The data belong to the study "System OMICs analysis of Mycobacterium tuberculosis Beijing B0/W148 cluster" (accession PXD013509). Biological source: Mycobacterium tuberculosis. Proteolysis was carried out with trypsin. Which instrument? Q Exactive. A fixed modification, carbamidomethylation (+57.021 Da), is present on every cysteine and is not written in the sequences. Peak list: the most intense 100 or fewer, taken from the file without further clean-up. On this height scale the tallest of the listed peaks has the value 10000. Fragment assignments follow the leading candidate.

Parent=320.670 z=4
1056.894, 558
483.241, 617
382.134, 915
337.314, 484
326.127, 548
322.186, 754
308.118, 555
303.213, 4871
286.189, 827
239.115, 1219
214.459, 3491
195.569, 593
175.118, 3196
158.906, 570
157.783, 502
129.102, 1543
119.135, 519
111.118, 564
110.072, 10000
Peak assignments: {"175.118": "y(1) +R", "303.213": "y(2) +K", "239.115": "b(2) +HT", "483.241": "b(4) +ML", "286.189": "y(2)-NH3", "382.134": "HED internal", "110.072": "immonium H"}
ID: HTMLHEDLKR
Conf.: good
Mods: none | Theoretical neutral mass: 1278.6503 Da | Intensity explained: 67% | Cleavages seen: 4 of 9 | Taxon: Mycobacterium tuberculosis | Measured neutral mass: 1278.651 Da | Stretches of unproven order: H1-T2, M3-L4, H5-L8